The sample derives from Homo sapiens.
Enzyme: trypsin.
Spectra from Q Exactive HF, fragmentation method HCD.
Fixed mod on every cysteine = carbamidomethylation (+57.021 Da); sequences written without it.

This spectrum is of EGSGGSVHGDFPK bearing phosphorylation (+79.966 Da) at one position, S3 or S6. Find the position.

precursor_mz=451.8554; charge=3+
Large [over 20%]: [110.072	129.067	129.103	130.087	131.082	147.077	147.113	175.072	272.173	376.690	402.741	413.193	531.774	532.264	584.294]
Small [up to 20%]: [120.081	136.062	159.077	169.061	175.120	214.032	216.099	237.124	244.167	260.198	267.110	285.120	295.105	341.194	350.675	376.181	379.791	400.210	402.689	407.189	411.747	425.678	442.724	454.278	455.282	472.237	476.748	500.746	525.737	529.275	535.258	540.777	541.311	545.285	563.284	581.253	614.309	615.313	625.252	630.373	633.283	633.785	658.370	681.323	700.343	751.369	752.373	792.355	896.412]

The evidence from y9^2+ at 472.237 and y10^2+ at 500.746 fits S3 and not S6. The modification is located at S3, i.e. EGS(ph)GGSVHGDFPK.

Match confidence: firm, 99%
Annotation: 147.113 -> y1, 110.072 -> imm(H), 129.103 -> y1-H2O, 130.087 -> y1-NH3, 472.237 -> y9^2+, 350.675 -> y6^2+, 159.077 -> a2, 563.284 -> y5, 500.746 -> y10^2+, 244.167 -> y2, 120.081 -> imm(F), 700.343 -> y6, 400.210 -> y7^2+, 169.061 -> b2-H2O, 535.258 -> y11-H3PO4^2+